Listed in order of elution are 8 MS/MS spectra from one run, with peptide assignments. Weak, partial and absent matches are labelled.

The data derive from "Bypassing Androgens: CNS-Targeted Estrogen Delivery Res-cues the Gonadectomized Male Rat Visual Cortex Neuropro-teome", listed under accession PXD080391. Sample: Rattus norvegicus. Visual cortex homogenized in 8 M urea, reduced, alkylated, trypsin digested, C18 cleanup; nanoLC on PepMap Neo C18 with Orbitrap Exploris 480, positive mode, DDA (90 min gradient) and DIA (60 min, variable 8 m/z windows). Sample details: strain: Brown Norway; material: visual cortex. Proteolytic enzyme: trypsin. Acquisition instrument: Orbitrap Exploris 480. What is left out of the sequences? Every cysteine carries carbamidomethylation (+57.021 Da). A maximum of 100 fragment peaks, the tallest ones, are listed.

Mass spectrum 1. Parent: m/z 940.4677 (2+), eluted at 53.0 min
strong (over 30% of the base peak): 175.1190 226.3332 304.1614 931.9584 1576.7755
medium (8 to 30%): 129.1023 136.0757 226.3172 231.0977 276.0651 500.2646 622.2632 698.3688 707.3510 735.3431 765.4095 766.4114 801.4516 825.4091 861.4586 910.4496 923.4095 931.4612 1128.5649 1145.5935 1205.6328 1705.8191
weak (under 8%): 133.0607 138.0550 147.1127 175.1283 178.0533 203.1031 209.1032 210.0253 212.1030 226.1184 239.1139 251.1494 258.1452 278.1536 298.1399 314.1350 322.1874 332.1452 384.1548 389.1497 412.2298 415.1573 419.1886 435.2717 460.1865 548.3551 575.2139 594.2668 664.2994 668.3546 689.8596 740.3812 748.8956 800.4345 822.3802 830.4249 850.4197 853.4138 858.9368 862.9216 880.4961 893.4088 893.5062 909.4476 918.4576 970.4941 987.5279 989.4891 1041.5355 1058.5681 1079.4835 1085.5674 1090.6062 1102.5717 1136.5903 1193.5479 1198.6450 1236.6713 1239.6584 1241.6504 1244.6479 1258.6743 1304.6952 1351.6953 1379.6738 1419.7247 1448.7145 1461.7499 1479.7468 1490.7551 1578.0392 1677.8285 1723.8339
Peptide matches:
1. YGYTHLSAGELLRDER | firm, 99%
Peak assignments: 304.1614 y2, 1576.7755 b14, 931.9584 parent-NH3(2+), 175.1190 y1, 931.4612 parent-H2O(2+), 1128.5649 y10-NH3, 735.3431 b6, 801.4516 y6, 622.2632 b5, 1705.8191 b15, 136.0757 imm. Y, 1145.5935 y10, 707.3510 a6, 698.3688 y12(2+), 1241.6504 y11-NH3, 970.4941 y8-NH3, 594.2668 a5, 748.8956 y13(2+), 740.3812 y13-NH3(2+), 419.1886 y3, 1258.6743 y11, 1677.8285 a15, 1461.7499 b13, 830.4249 y14(2+), 689.8596 y12-NH3(2+), 858.9368 y15(2+), 251.1494 int. HL, 1041.5355 y9-NH3, 987.5279 y8, 1058.5681 y9, 239.1139 int. TH, 893.4088 b8, 853.4138 b15(2+), 1079.4835 b10, 1479.7468 y13-NH3, 822.3802 b7, 384.1548 b3, 850.4197 y15-NH3(2+)

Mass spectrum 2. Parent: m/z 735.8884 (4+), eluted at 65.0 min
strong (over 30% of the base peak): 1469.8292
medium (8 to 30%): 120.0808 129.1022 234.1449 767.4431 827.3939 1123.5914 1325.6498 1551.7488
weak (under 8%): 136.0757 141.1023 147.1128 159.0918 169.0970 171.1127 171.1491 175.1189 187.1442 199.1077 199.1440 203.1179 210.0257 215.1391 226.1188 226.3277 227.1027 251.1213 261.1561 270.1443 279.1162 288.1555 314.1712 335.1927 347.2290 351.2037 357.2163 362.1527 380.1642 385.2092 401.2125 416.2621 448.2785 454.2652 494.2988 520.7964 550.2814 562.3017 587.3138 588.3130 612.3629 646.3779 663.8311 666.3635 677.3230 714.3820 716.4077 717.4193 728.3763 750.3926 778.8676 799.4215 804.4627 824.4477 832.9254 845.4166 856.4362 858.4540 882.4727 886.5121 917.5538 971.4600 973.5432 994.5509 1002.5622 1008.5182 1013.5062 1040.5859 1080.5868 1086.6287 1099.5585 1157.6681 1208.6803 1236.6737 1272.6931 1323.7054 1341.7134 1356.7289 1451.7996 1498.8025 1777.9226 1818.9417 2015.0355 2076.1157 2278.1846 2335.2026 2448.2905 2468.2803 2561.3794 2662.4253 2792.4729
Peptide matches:
1. FMTLLGHSRPIWYVGREPAAAPATGNK | good, 90%
Peak assignments: 129.1022 y1-H2O, 120.0808 imm. F, 147.1128 y1, 251.1213 a2, 2662.4253 y25, 2335.2026 y22, 2448.2905 y23, 136.0757 imm. Y, 279.1162 b2, 401.2125 y4-H2O, 159.0918 imm. W, 1008.5182 y11-H2O, 362.1527 b3-H2O, 587.3138 y6, 270.1443 int. PAT, 380.1642 b3, 714.3820 b18(3+), 261.1561 y2, 562.3017 int. IWYV, 2561.3794 y24, 2278.1846 y21, 666.3635 y25(4+)
Probable second peptide in the scan: LGWVRPDLGELSK (2+, m/z 735.41): 171.1127 b2, 234.1449 y2, 347.2290 y3, 612.3629 b5, 646.3779 y6, 858.4540 y8, 994.5509 b9, 1123.5914 b10, 1236.6737 b11, 1323.7054 b12, 1356.7289 y12

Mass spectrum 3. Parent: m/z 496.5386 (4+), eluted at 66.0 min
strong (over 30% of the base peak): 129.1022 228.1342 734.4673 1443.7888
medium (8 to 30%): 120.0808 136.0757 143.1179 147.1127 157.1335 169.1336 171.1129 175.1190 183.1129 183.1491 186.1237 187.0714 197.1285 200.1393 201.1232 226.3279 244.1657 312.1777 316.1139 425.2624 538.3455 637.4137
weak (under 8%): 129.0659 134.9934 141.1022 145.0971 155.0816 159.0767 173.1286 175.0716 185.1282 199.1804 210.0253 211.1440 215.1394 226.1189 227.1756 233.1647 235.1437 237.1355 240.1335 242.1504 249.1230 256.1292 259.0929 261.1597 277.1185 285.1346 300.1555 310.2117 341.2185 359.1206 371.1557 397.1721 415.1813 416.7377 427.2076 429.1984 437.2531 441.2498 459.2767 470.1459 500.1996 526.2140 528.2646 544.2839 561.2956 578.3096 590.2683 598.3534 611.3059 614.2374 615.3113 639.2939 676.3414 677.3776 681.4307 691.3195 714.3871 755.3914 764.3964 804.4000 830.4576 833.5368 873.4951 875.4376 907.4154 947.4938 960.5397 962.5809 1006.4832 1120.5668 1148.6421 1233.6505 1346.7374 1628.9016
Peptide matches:
1. AVALGKPILCLFRPQSGR | firm, 99%
Peak assignments: 1443.7888 y12, 120.0808 imm. F, 143.1179 a2, 175.1190 y1, 171.1129 b2, 1233.6505 y10, 1628.9016 y14, 1120.5668 y9, 242.1504 b3, 1346.7374 y11, 960.5397 y8, 544.2839 y5
Probable second peptide in the scan: LNLGEEVPVIIHR (3+, m/z 496.96): 228.1342 b2, 312.1777 y2, 341.2185 b3, 425.2624 y3, 538.3455 y4, 637.4137 y5, 734.4673 y6, 755.3914 b7, 833.5368 y7, 962.5809 y8, 1148.6421 y10

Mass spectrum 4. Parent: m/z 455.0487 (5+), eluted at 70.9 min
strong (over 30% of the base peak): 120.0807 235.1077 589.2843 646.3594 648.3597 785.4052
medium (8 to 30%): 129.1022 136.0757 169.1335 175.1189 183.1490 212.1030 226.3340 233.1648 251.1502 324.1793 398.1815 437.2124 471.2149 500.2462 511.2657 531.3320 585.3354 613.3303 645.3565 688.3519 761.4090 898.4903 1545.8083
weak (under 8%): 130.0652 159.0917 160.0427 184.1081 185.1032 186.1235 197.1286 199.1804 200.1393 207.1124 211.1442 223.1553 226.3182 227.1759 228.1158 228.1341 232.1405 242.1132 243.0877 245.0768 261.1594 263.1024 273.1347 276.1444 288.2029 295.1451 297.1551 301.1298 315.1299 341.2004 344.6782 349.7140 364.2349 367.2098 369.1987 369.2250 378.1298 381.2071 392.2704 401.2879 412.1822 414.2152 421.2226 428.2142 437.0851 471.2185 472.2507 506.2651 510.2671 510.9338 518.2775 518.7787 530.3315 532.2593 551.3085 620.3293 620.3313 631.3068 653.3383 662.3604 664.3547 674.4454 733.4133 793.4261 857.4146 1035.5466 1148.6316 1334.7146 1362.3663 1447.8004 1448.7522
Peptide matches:
1. GKENALLPNWLHLPVGYHGR | firm, 99%
Peak assignments: 785.4052 y7, 589.2843 y5, 613.3303 b6, 1545.8083 y13, 585.3354 a6, 175.1189 y1, 500.2462 b5, 398.1815 int. PNW, 688.3519 y6, 761.4090 int. PNWLHL, 898.4903 y8, 136.0757 imm. Y, 511.2657 int. LPNW, 369.1987 y3, 1035.5466 y9, 186.1235 b2, 315.1299 int. ENA, 295.1451 y5(2+), 1448.7522 y12, 532.2593 y4, 232.1405 y2, 185.1032 y3(2+), 364.2349 int. LHL, 242.1132 b5-NH3(2+), 1334.7146 y11, 414.2152 int. NWL, 159.0917 imm. W, 472.2507 a5, 297.1551 b3-H2O, 344.6782 y6(2+), 518.2775 y9(2+), 428.2142 int. ENAL, 1148.6316 y10, 412.1822 b4-NH3

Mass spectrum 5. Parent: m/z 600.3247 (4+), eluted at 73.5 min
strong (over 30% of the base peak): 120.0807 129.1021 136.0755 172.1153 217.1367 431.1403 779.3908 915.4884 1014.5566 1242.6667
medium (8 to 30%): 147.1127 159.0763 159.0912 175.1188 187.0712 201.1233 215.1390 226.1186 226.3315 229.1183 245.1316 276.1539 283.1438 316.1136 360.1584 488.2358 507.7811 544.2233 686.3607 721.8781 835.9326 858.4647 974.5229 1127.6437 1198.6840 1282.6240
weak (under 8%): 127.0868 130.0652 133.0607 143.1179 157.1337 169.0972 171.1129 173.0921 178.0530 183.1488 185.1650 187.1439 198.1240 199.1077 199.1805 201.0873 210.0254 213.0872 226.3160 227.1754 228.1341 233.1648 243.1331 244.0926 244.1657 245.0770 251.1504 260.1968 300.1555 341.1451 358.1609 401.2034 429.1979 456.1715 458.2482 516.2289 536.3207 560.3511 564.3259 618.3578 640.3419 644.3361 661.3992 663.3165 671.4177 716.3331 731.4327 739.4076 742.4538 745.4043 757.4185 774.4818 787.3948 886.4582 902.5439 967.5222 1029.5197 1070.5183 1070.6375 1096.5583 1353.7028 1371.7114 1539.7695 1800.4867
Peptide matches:
1. ADLPTLGFTHFQPAQLTTVGKR | good, 90%
Peak assignments: 120.0807 imm. F, 187.0712 b2, 159.0763 a2, 1198.6840 y11, 175.1188 y1, 661.3992 y6, 1070.6375 y10, 300.1555 b3, 560.3511 y5, 774.4818 y7, 902.5439 y8
Probable second peptide in the scan: MLDAEDIVGTLRPDEK (3+, m/z 601.31): 147.1127 y1, 245.1316 b2, 276.1539 y2, 360.1584 b3, 488.2358 y4, 644.3361 y5, 757.4185 y6, 858.4647 y7, 915.4884 y8, 1014.5566 y9, 1127.6437 y10, 1242.6667 y11, 1371.7114 y12

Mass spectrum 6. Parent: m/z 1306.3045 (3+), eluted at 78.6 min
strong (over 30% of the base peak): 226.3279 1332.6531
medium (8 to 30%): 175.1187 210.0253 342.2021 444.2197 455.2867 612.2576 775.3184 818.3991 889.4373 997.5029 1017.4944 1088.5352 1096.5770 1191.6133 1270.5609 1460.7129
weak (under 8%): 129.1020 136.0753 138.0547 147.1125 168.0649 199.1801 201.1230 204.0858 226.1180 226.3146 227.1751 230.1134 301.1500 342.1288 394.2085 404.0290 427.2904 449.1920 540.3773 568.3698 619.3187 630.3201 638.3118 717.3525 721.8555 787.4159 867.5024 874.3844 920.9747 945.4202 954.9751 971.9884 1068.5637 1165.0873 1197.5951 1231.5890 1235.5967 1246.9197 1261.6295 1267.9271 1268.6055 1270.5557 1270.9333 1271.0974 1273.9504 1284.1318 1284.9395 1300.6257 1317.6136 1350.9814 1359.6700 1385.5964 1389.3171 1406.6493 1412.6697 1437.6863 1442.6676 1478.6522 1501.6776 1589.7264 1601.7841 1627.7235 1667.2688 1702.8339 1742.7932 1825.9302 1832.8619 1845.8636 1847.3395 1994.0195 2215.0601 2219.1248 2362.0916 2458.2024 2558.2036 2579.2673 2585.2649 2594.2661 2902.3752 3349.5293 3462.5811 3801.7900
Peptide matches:
1. ILDILGETCKSEPVKEEGSELEQPFAQATSSVGPDR | firm, 99%
Peak assignments: 1332.6531 y13, 342.2021 b3, 997.5029 b9-H2O, 455.2867 b4, 444.2197 y4, 1460.7129 y14, 175.1187 y1, 889.4373 y9, 1017.4944 y10, 1088.5352 y11, 818.3991 y8, 427.2904 a4, 1702.8339 y16, 1235.5967 y12, 2585.2649 b23, 1359.6700 b12, 199.1801 a2, 3349.5293 y31, 717.3525 y7, 568.3698 b5, 227.1751 b2, 1300.6257 parent-NH3(3+), 2362.0916 y22, 1845.8636 y34(2+), 1268.6055 y35(3+), 630.3201 y6, 301.1500 int. QAT, 1271.0974 y24-NH3(2+), 540.3773 a5, 721.8555 y14-H2O(2+), 1284.1318 b23-H2O(2+), 2902.3752 y27, 2215.0601 b20

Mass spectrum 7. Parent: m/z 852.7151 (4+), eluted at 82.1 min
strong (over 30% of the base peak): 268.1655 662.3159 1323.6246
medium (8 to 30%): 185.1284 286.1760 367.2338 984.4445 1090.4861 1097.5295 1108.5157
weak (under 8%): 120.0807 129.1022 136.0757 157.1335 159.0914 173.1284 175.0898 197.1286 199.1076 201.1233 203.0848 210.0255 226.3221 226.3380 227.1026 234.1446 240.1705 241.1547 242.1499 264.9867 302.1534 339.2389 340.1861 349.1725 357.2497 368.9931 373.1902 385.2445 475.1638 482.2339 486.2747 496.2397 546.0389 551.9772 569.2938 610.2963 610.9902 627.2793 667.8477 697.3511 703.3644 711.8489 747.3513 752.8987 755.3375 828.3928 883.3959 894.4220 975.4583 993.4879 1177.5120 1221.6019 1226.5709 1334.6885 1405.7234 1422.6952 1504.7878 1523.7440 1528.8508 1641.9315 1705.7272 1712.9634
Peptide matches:
1. QTVNRGPGLGSTQGQTIALPAQGLIEFRDALAK | tentative, 60%
Peak assignments: 1528.8508 y14, 129.1022 y1-H2O, 120.0807 imm. F, 385.2445 y4-NH3, 201.1233 y2-NH3, 1712.9634 y16, 1641.9315 y15

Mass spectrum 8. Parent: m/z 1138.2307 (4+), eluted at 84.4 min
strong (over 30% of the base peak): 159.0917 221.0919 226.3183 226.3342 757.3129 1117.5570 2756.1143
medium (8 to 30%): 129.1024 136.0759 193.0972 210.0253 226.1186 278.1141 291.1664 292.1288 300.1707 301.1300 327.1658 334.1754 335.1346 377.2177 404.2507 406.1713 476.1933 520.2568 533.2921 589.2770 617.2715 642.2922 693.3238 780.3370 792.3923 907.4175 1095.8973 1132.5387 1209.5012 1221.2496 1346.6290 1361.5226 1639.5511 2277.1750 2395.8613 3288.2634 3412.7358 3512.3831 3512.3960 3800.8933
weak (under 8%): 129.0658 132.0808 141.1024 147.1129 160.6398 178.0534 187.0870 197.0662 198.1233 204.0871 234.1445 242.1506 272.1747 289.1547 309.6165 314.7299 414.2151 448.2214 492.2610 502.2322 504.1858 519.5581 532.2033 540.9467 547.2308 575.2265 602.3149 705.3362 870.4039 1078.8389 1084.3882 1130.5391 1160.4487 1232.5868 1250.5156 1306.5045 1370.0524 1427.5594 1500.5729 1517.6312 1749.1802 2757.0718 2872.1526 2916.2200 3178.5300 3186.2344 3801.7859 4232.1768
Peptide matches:
1. GYIWNYGAIPQTWEDPGHSDEHTGCCGDNDPIDVCEIGSK | good, 90%
Peak assignments: 1117.5570 y10, 159.0917 imm. W, 221.0919 b2, 757.3129 int. PQTWED, 2756.1143 y25, 334.1754 b3, 327.1658 int. PQT, 406.1713 int. NYGA, 291.1664 y3, 792.3923 y7, 292.1288 int. YGA, 693.3238 y6, 136.0759 imm. Y, 907.4175 y8, 3512.3960 y31, 193.0972 a2, 129.1024 y1-H2O, 404.2507 y4, 533.2921 y5, 1346.6290 y12, 520.2568 b4, 780.3370 b6-NH3, 335.1346 int. NYG, 617.2715 b5-NH3, 642.2922 int. PQTWE, 3186.2344 y28, 1232.5868 y11, 147.1129 y1, 1500.5729 y27(2+), 234.1445 y2, 1427.5594 y26-NH3(2+), 502.2322 int. VCEI, 532.2033 int. TWED, 492.2610 a4, 1370.0524 y25-NH3(2+), 414.2151 int. IWN, 242.1506 int. GAI